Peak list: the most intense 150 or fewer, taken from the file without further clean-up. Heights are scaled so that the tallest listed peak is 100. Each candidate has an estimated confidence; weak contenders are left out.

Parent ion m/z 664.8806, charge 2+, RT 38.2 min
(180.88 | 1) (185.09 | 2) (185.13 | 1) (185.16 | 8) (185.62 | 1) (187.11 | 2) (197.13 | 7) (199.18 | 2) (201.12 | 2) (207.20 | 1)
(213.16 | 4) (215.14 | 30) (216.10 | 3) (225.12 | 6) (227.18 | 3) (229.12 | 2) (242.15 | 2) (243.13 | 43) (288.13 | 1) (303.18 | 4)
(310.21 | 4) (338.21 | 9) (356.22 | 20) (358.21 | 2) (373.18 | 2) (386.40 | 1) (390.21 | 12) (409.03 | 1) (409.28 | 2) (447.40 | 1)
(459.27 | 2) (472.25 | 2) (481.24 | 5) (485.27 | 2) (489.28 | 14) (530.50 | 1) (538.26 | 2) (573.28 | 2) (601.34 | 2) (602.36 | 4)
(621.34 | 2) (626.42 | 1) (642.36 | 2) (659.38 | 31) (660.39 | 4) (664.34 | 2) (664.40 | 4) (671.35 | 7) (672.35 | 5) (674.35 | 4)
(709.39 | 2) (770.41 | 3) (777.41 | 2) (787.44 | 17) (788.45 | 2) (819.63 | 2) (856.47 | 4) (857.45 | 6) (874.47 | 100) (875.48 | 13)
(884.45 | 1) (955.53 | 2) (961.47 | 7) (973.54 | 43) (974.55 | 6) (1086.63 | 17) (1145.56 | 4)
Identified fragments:
874.47 y8
973.54 y9
243.13 b2
659.38 y6
215.14 a2
356.22 b3
1086.63 y10
787.44 y7
489.28 y4
875.48 y8+i
390.21 y3
338.21 b3-H2O
185.16 internal-LV-CO
857.45 y8-NH3
225.12 b2-H2O
974.55 y9+i
660.39 y6+i
602.36 y5
213.16 internal-LV
856.47 y8-H2O
303.18 y2
770.41 y7-NH3
216.10 internal-SQ
227.18 internal-LL
199.18 internal-LL-CO
642.36 y6-NH3
373.18 y3-NH3
788.45 y7+i
187.11 internal-VS
472.25 y4-NH3
955.53 y9-H2O
709.39 b7-H2O
Proposed peptides: {"ELLVSQGIVSQR": "almost certain, 99%"}
PTMs: none
Monoisotopic mass: 1327.7460 Da
Intensity explained: 82%
Bonds covered: 9 of 11
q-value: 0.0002
Protein: Zinc metallopeptidase (CT0786, Q8KEA3)
Position in protein: 181-192
Taxon: Chlorobaculum tepidum

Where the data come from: Species sampled: Chlorobaculum tepidum TLS. Sample details: material: extracellular sulfur globules; time: 20 hours post incubation. Digestion: trypsin. The method of fragmentation was HCD.